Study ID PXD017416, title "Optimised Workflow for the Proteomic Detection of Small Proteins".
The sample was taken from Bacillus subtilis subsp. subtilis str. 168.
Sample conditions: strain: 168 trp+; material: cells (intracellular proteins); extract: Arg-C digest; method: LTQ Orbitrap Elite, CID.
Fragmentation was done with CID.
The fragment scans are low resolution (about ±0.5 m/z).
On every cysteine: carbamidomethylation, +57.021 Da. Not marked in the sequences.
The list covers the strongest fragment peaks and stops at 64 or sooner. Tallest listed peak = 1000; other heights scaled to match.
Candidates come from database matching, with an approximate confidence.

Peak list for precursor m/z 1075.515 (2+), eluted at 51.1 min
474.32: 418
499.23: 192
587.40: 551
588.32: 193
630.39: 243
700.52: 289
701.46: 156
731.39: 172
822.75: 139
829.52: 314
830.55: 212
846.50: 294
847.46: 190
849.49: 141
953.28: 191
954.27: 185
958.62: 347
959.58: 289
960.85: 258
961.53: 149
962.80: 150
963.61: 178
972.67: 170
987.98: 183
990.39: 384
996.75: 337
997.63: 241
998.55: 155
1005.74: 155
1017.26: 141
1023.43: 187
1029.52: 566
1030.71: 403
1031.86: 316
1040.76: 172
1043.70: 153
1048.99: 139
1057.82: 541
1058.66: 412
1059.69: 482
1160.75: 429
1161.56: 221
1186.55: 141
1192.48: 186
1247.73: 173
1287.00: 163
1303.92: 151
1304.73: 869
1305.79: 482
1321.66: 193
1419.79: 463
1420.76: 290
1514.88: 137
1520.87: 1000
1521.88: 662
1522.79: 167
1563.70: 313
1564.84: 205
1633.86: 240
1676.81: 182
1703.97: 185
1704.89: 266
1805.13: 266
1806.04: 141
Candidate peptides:
  TGAVGMITDGSMAEEILQNGR: 99%
Modified residues: none | Molecular formula: C87H148N26O33S2 | Share of listed intensity explained: 58% | Organism: Bacillus subtilis | Measured neutral mass: 2149.015 Da | Order not fixed by the main ion series: T1-G2, A3-M6, Q18-R21
Labelled peaks: y4 (474.32); y5 (587.40); y5 isotope (588.32); b7 (630.39); y6 (700.52); y6 isotope (701.46); b8 (731.39); y7 (829.52); y7 isotope (830.55); b9 (846.50); b9 isotope (847.46); y8 (958.62); y19++ (996.75); y9 (1029.52); y9 isotope (1030.71); y10 (1160.75); y10 isotope (1161.56); y11 (1247.73); y12 (1304.73); y12 isotope (1305.79); b14 (1321.66); y13 (1419.79); y13 isotope (1420.76); y14 (1520.87); y14 isotope (1521.88); b16 (1563.70); b16 isotope (1564.84); y15 (1633.86); b17 (1676.81)